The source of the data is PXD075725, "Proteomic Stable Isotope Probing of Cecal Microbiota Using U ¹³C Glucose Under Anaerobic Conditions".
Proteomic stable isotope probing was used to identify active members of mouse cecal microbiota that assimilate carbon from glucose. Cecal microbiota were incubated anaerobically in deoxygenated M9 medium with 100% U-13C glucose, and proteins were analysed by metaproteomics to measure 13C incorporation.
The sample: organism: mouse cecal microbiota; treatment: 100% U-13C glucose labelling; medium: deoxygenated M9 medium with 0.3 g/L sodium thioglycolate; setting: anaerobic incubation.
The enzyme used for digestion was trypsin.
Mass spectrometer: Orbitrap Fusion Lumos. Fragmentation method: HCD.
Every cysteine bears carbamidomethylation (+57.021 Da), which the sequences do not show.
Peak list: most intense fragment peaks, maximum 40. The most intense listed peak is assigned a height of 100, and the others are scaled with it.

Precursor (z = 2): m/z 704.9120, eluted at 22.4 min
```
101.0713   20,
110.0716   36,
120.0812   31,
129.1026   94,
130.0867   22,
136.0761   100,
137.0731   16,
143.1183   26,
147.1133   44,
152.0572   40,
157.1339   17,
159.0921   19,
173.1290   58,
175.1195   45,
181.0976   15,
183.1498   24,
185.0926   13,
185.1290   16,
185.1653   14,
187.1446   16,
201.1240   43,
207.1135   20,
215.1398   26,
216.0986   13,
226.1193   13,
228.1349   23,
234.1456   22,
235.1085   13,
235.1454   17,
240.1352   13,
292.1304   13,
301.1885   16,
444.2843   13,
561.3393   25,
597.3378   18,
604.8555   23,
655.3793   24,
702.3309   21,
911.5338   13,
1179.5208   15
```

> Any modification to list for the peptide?
The answer is no.

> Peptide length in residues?
Peptide length = 13 residues.

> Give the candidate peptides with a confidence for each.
{"SISPIKQPNPLSK": "99%"}

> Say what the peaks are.
| m/z | ion |
|---|---|
| 129.1026 | y1-H2O |
| 173.1290 | a2 |
| 147.1133 | y1 |
| 201.1240 | b2 |
| 561.3393 | y10²⁺ |
| 655.3793 | y6 |
| 604.8555 | y11²⁺ |
| 130.0867 | y1-NH3 |
| 234.1456 | y2 |
| 101.0713 | imm. Q |
| 911.5338 | y8 |
| 444.2843 | y4 |